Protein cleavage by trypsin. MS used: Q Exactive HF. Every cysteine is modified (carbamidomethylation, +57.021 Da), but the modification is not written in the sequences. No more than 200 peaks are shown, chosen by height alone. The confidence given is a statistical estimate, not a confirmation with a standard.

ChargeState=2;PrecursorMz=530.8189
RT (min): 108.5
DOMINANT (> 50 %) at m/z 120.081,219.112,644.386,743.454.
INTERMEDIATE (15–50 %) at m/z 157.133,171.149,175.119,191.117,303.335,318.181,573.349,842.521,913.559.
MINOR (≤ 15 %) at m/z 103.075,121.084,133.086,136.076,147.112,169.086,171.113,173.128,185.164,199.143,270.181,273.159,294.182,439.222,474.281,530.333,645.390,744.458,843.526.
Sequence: FAVVAVWLR
ID confidence: confident, 99%
Mods: none; Calculated mass: 1059.6229 Da; Explained intensity: 83%; Cleavages seen: 7 of 8; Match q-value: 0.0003; Protein: Alpha carbonic anhydrase 16 (CA16, A0A1B0Y5I0); Observed mass: 1059.623 Da; Stretches of unproven order: W7-L8
Assigned peaks: imm. F 120.081 | imm. F isotope 121.084 | internal AV 171.113 | internal VV-CO 171.149 | y1 175.119 | a2 191.117 | internal VV 199.143 | b2 219.112 | internal AVV 270.181 | b3 318.181 | y3 474.281 | y4 573.349 | y5 644.386 | y5 isotope 645.390 | y6 743.454 | y6 isotope 744.458 | y7 842.521 | y7 isotope 843.526 | y8 913.559